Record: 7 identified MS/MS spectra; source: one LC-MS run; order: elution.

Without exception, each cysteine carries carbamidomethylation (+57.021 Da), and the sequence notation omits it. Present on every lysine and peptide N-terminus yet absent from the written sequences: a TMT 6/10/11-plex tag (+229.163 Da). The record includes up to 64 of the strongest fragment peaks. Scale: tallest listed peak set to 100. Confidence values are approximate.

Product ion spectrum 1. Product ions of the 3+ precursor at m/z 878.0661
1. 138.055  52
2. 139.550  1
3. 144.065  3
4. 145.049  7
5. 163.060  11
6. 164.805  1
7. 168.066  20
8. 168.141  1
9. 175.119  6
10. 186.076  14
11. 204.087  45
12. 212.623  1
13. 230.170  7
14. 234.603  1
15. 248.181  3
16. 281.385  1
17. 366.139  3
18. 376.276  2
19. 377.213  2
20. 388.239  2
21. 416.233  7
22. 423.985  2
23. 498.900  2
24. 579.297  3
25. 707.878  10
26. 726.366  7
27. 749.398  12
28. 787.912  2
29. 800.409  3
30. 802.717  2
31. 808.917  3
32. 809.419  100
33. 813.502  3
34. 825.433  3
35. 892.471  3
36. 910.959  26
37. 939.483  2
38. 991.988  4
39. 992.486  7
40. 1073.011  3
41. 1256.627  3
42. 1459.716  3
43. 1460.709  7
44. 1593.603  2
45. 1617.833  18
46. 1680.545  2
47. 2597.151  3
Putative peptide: GEYFVN(HexNAc2Hex5)VTTR selected as M+1
Confidence: 0.90
Modifications: an N-glycan of composition HexNAc2Hex5 on N6
Assigned peaks: 809.42 (Y1^2) | 138.06 (HexNAc fragment oxonium) | 204.09 (HexNAc oxonium) | 910.96 (Y2^2) | 168.07 (HexNAc-2H2O oxonium) | 1617.83 (Y1) | 186.08 (HexNAc-H2O oxonium) | 707.88 (Y0^2) | 726.37 (b4) | 230.17 (cleaved tag) | 992.49 (Y3^2 13C) | 416.23 (b2) | 175.12 (y1) | 991.99 (Y3^2) | 1073.01 (Y4^2) | 825.43 (b5) | 366.14 (HexHexNAc oxonium) | 579.30 (b3) | 144.07 (HexNAc fragment oxonium) | 939.48 (b6) | 377.21 (y3) | 388.24 (a2)

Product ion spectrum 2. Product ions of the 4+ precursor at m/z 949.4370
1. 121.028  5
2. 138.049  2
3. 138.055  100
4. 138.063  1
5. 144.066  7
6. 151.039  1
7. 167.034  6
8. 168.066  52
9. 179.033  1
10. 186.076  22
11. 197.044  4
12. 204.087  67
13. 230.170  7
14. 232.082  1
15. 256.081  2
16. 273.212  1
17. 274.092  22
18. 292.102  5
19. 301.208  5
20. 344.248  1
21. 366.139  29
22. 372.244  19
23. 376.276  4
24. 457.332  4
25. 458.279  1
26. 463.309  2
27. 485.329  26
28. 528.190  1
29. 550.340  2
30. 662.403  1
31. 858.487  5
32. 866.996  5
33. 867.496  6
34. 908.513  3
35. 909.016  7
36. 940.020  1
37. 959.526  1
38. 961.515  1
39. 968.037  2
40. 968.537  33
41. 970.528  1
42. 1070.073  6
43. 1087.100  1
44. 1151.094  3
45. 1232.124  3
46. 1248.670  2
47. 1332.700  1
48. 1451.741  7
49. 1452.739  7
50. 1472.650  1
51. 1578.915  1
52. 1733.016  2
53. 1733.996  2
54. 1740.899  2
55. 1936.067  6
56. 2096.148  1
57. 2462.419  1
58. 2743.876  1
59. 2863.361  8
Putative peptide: AAIPSALDTNSSK carrying about 2061 Da of N-glycan of unsettled composition, taking the precursor as the M+1 isotope peak
Confidence: 0.90
Assigned peaks: 138.06 (HexNAc fragment oxonium) | 204.09 (HexNAc oxonium) | 168.07 (HexNAc-2H2O oxonium) | 968.54 (Y1^2) | 366.14 (HexHexNAc oxonium) | 485.33 (b3) | 186.08 (HexNAc-H2O oxonium) | 372.24 (b2) | 230.17 (cleaved tag) | 144.07 (HexNAc fragment oxonium) | 1936.07 (Y1) | 1070.07 (Y2^2) | 867.50 (Y0^2 13C) | 301.21 (b1) | 867.00 (Y0^2) | 376.28 (y1) | 457.33 (a3) | 1232.12 (Y4^2) | 1151.09 (Y3^2) | 550.34 (y3) | 463.31 (y2) | 1248.67 (y10) | 273.21 (a1) | 344.25 (a2) | 528.19 (Hex2HexNAc oxonium)

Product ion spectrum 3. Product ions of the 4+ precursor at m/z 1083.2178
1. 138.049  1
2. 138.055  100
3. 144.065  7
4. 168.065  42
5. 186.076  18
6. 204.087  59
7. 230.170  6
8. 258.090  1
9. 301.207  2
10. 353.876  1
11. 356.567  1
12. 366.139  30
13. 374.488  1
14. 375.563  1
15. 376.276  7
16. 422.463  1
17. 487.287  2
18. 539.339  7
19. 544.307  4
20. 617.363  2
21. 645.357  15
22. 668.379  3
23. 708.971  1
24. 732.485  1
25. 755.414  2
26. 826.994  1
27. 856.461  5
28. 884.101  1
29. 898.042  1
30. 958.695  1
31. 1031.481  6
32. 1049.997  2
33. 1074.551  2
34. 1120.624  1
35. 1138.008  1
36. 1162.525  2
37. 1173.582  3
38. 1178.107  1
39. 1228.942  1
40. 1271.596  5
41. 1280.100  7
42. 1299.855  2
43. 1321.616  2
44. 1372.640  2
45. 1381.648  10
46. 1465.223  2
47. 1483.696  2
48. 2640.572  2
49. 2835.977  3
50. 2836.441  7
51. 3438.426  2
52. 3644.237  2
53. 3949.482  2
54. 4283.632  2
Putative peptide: AWGTPCEMCPAVNTSEYK carrying about 1769 Da of N-glycan of unsettled composition, taking the precursor as the M+2 isotope peak
Confidence: 0.90
Assigned peaks: 138.06 (HexNAc fragment oxonium) | 204.09 (HexNAc oxonium) | 168.07 (HexNAc-2H2O oxonium) | 366.14 (HexHexNAc oxonium) | 186.08 (HexNAc-H2O oxonium) | 645.36 (b4) | 1381.65 (Y1^2) | 376.28 (y1) | 539.34 (y2) | 144.07 (HexNAc fragment oxonium) | 1280.10 (Y0^2) | 230.17 (cleaved tag) | 1031.48 (b7) | 856.46 (y5) | 544.31 (b3) | 668.38 (y3) | 1162.53 (b8) | 487.29 (b2) | 755.41 (y4) | 301.21 (b1) | 617.36 (a4) | 258.09 (int. PC)

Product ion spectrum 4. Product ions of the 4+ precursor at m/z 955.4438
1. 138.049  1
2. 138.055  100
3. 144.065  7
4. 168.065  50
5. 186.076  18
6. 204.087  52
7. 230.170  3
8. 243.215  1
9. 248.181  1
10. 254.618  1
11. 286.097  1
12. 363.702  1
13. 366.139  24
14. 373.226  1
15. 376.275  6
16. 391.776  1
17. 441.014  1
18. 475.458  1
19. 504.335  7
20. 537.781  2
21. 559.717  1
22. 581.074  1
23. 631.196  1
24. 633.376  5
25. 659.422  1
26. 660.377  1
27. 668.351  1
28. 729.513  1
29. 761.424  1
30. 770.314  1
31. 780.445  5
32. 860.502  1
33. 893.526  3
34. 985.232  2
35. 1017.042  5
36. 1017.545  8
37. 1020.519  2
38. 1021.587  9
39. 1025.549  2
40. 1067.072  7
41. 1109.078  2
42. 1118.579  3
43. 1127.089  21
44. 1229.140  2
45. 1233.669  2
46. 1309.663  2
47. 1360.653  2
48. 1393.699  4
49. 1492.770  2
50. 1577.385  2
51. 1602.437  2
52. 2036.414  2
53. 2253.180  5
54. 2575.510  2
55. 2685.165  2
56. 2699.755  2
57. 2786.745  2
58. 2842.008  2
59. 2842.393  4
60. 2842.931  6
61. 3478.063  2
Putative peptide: NLTVCPDGALFEQK carrying about 1769 Da of N-glycan of unsettled composition
Confidence: 0.90
Assigned peaks: 138.06 (HexNAc fragment oxonium) | 204.09 (HexNAc oxonium) | 168.07 (HexNAc-2H2O oxonium) | 366.14 (HexHexNAc oxonium) | 1127.09 (Y1^2) | 186.08 (HexNAc-H2O oxonium) | 1021.59 (y7) | 144.07 (HexNAc fragment oxonium) | 504.34 (y2) | 376.28 (y1) | 780.45 (y4) | 633.38 (y3) | 2253.18 (Y1) | 1393.70 (y10) | 893.53 (y5) | 230.17 (cleaved tag) | 1233.67 (y9) | 1309.66 (Y3^2) | 1492.77 (y11) | 1025.55 (Y0^2)

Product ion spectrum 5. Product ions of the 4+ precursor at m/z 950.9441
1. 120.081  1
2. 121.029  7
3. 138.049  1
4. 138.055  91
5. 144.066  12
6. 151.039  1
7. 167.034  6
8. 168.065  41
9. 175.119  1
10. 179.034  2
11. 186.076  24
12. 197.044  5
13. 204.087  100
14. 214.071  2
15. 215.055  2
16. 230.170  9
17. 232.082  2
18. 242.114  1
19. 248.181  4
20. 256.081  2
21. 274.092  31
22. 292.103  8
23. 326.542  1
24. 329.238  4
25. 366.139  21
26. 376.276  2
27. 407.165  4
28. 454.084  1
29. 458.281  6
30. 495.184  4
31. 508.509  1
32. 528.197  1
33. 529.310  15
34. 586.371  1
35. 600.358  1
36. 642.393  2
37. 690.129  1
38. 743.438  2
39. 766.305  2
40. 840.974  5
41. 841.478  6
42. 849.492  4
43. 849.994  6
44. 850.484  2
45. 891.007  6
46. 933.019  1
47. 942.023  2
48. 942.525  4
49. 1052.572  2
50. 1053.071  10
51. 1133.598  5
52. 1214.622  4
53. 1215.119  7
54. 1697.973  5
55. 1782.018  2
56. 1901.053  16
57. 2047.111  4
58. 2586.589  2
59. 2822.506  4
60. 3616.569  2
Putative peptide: VEAAQN(HexNAc5Hex4Fuc1NeuAc1)LTLPGSLR selected as M+2
Confidence: 0.90
Modifications: an N-glycan of composition HexNAc5Hex4Fuc1NeuAc1 on N6
Assigned peaks: 204.09 (HexNAc oxonium) | 138.06 (HexNAc fragment oxonium) | 168.07 (HexNAc-2H2O oxonium) | 274.09 (NeuAc-H2O oxonium) | 186.08 (HexNAc-H2O oxonium) | 366.14 (HexHexNAc oxonium) | 1901.05 (Y1) | 144.07 (HexNAc fragment oxonium) | 1053.07 (Y2^2 13C) | 230.17 (cleaved tag) | 292.10 (NeuAc oxonium) | 1215.12 (Y4^2 13C) | 458.28 (b2) | 849.99 (Y0^2 13C) | 1697.97 (Y0) | 1133.60 (Y3^2) | 2047.11 (Y1+Fuc) | 1214.62 (Y4^2) | 849.49 (Y0^2) | 329.24 (b1) | 743.44 (y7) | 1052.57 (Y2^2) | 642.39 (y6) | 600.36 (b4) | 175.12 (y1) | 528.20 (Hex2HexNAc oxonium) | 242.11 (int. PGS)

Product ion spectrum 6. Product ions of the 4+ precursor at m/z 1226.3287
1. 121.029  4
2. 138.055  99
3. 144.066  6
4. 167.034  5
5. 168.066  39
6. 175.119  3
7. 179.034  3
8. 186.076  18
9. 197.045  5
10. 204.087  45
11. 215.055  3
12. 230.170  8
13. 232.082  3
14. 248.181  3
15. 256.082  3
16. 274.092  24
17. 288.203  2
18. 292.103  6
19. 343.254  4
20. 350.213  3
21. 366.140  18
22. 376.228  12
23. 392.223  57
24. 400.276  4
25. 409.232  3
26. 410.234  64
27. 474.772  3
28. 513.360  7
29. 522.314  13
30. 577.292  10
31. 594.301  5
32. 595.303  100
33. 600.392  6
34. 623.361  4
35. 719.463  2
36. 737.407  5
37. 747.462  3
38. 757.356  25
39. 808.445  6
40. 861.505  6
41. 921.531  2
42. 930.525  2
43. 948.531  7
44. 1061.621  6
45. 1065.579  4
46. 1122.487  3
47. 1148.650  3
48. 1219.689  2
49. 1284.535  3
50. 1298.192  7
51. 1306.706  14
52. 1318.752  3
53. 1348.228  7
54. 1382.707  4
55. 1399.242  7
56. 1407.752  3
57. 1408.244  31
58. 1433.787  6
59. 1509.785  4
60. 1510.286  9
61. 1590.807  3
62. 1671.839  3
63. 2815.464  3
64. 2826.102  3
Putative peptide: LGLSFNSISAVDNGSLANTPHLR carrying about 2288 Da of N-glycan of unsettled composition, taking the precursor as the M+2 isotope peak
Confidence: 0.90
Assigned peaks: 138.06 (HexNAc fragment oxonium) | 204.09 (HexNAc oxonium) | 168.07 (HexNAc-2H2O oxonium) | 1408.24 (Y1^2) | 274.09 (NeuAc-H2O oxonium) | 186.08 (HexNAc-H2O oxonium) | 366.14 (HexHexNAc oxonium) | 1306.71 (Y0^2) | 522.31 (y4) | 1510.29 (Y2^2 13C) | 230.17 (cleaved tag) | 948.53 (b7) | 513.36 (b3) | 1061.62 (b8) | 1433.79 (b12) | 292.10 (NeuAc oxonium) | 600.39 (b4) | 808.45 (y7) | 144.07 (HexNAc fragment oxonium) | 861.51 (b6) | 737.41 (y6) | 1509.79 (Y2^2) | 343.25 (b1) | 1065.58 (y10) | 400.28 (b2) | 623.36 (y5) | 1148.65 (b9) | 747.46 (b5) | 175.12 (y1) | 2815.46 (Y1) | 1318.75 (b11) | 1590.81 (Y3^2) | 1671.84 (Y4^2) | 921.53 (y8) | 719.46 (a5) | 288.20 (y2) | 930.53 (b7-18) | 1219.69 (b10)

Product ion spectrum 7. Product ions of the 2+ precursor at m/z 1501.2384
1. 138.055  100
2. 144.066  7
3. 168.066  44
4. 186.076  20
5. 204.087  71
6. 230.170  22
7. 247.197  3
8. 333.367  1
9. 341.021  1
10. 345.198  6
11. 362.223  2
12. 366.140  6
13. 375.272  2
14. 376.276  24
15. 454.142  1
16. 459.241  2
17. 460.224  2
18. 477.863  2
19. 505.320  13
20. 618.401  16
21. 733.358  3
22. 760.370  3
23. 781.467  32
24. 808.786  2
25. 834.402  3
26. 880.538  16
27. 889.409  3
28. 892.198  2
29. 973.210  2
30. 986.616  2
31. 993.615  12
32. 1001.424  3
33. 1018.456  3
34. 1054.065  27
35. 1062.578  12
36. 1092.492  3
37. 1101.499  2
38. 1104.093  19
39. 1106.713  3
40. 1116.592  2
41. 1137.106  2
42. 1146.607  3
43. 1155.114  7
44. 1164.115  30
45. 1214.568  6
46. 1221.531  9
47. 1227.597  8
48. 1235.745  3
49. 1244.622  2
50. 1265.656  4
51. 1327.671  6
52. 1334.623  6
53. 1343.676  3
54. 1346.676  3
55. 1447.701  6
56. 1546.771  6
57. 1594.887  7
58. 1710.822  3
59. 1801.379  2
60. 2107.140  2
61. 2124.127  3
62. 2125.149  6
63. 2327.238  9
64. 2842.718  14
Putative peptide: DNATEEEILVYLEK with an N-glycan of about 876 Da, composition not settled, taking the precursor as the M+1 isotope peak
Confidence: 0.90
Assigned peaks: 138.06 (HexNAc fragment oxonium) | 204.09 (HexNAc oxonium) | 168.07 (HexNAc-2H2O oxonium) | 781.47 (y4) | 1164.12 (Y1^2) | 376.28 (y1) | 230.17 (cleaved tag) | 186.08 (HexNAc-H2O oxonium) | 880.54 (y5) | 618.40 (y3) | 505.32 (y2) | 993.62 (y6) | 1062.58 (Y0^2) | 2327.24 (Y1) | 1227.60 (b9-17) | 144.07 (HexNAc fragment oxonium) | 1594.89 (y11) | 345.20 (b1) | 366.14 (HexHexNAc oxonium) | 1265.66 (Y2^2) | 1106.71 (y7) | 1235.75 (y8) | 1346.68 (Y3^2) | 1018.46 (b7) | 760.37 (b5) | 1001.42 (b7-17) | 1343.68 (b10) | 889.41 (b6) | 459.24 (b2) | 1244.62 (b9)

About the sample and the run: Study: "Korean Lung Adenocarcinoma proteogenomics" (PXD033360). Species sampled: Homo sapiens. Sample conditions: material: lung tissue; clinical group: never-smoker lung adenocarcinoma without EGFR or ALK alteration; extract: tryptic peptides, high-pH reversed-phase fraction, global proteome; fraction: 14. Enzymatic digestion was performed using trypsin. The instrument in this experiment was Q Exactive; ions were fragmented by HCD.